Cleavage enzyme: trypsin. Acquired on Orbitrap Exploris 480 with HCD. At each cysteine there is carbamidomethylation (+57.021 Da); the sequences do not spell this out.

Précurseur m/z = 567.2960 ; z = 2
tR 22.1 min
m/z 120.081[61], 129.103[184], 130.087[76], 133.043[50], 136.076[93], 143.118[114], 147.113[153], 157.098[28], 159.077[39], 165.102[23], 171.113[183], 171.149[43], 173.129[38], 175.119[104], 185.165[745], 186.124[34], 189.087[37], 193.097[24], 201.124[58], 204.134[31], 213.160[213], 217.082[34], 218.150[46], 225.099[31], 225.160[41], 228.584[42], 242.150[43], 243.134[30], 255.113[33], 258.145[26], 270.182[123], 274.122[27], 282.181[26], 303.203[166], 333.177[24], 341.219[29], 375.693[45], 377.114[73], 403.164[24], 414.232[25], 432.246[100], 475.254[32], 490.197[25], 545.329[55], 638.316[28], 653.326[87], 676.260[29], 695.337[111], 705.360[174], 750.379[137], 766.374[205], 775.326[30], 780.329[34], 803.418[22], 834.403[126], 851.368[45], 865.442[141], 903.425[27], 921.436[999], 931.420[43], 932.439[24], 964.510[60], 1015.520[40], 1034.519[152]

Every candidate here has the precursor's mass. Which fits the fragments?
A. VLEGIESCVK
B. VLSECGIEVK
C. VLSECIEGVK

Answer: C

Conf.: very strong, 99%
Peak labels: 129.103 is y1-H2O, 130.087 is y1-NH3, 133.043 is Imm-C(cam), 147.113 is y1, 157.098 is internal GV, 173.129 is internal LS-CO, 185.165 is a2, 189.087 is internal SE-CO, 201.124 is internal LS, 213.160 is b2, 217.082 is internal SE, 243.134 is internal IE, 274.122 is internal CI, 282.181 is b3-H2O, 303.203 is y3, 377.114 is internal SEC, 403.164 is internal ECI, 414.232 is y4-H2O, 432.246 is y4, 490.197 is internal LSEC, 545.329 is y5, 705.360 is y6, 834.403 is y7, 903.425 is y8-H2O, 921.436 is y8, 1034.519 is y9